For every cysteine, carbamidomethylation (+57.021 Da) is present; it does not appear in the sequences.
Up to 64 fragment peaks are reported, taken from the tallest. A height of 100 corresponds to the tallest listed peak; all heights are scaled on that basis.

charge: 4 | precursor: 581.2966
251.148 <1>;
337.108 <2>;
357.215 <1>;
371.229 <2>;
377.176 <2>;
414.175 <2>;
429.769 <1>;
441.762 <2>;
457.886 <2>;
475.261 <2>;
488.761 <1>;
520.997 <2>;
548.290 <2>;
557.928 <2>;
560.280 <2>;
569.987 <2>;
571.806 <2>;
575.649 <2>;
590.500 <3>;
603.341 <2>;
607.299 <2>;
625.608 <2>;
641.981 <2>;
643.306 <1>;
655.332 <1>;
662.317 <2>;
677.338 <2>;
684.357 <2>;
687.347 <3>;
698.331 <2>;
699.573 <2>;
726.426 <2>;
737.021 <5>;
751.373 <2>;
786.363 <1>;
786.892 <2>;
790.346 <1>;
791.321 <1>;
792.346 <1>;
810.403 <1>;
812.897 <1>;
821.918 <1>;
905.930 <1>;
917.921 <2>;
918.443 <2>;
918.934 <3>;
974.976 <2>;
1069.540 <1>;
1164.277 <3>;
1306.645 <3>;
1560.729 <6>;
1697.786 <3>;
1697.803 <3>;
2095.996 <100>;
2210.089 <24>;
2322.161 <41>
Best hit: IIGDLLHFQGSHK(hib)HEFDSR
Confidence: 45%
Other candidates: something unlisted [55%]
Precursor neutral mass: 2321.157 Da
What each peak is: 2095.996 -> y17, 2322.161 -> p, 1560.729 -> y12, 737.021 -> y18+++, 1697.786 -> y13, 414.175 -> int. HEF, 698.331 -> y11-H2O++, 641.981 -> y15+++, 377.176 -> y3, 905.930 -> y14++, 251.148 -> int. LH, 643.306 -> y10++, 790.346 -> y6

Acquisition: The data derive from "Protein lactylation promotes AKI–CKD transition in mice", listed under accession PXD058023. Sample: Mus musculus. Recorded for this sample: material: kidney. Proteins were cut into peptides with trypsin. MS instrument: timsTOF Pro. Multiply charged fragments may be listed at their singly charged m/z, since the data were charge-deconvoluted.